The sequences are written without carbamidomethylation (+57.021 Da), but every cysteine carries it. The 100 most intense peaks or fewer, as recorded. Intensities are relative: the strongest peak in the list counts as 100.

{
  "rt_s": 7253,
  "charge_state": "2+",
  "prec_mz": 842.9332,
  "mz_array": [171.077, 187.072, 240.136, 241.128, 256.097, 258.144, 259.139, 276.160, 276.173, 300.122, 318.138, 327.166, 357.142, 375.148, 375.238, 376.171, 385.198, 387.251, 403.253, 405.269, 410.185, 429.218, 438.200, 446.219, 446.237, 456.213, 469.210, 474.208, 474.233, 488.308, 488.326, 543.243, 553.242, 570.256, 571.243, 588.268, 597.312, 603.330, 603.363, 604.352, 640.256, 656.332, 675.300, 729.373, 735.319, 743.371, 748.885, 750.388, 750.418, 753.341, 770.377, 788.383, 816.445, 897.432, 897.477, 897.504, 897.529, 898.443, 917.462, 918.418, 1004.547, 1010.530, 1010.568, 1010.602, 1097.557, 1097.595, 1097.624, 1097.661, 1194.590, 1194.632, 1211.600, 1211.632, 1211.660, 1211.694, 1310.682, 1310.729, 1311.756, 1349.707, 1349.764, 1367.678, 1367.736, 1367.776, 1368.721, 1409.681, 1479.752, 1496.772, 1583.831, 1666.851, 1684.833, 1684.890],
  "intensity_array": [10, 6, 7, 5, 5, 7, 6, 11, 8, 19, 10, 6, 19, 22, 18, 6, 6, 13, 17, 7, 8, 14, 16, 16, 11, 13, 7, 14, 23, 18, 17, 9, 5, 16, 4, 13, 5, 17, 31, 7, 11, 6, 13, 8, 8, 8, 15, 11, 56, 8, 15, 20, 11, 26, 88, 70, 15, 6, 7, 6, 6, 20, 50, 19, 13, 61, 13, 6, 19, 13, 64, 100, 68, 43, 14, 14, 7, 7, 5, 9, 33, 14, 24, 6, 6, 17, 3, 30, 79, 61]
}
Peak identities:
* 375.238 = y3
* 488.326 = y4
* 750.418 = y6
* 897.477 = y7
* 1010.568 = y8
* 1097.595 = y9
* 1211.632 = y10
* 1310.729 = y11
* 1367.736 = y12
* 1496.772 = y13
* 748.885 = y13 2+
* 1583.831 = y14
* 375.148 = b4
* 588.268 = b6
* 675.300 = b7
* 788.383 = b8
* 1409.681 = b13
* 259.139 = y2-NH3
* 1194.632 = y10-NH3
* 597.312 = y10-H2O 2+
* 1349.707 = y12-H2O
* 1479.752 = y13-NH3
* 171.077 = b2-H2O
* 300.122 = b3-H2O
* 357.142 = b4-H2O
* 456.213 = b5-H2O
* 570.256 = b6-H2O
* 571.243 = b6-NH3
* 770.377 = b8-H2O
* 918.418 = b9-NH3
* 187.072 = EG internal
Candidate peptides:
1) TSEGVNSLFFDLVTR 99%
Modifications: none | Formula: C75H117N19O25 | Theoretical neutral mass: 1683.8468 Da | Explained intensity: 41% | Taxon: Fasciola hepatica | Observed mass: 1683.852 Da | Order not shown by the fragments: F10-D11, T14-R15

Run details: This sample is of Fasciola hepatica origin. Sample conditions: material: extracellular vesicles from excretory-secretory products; time: adult stage, 5 h culture; extract: gravity flow dialysis isolation. The enzyme used for digestion was trypsin.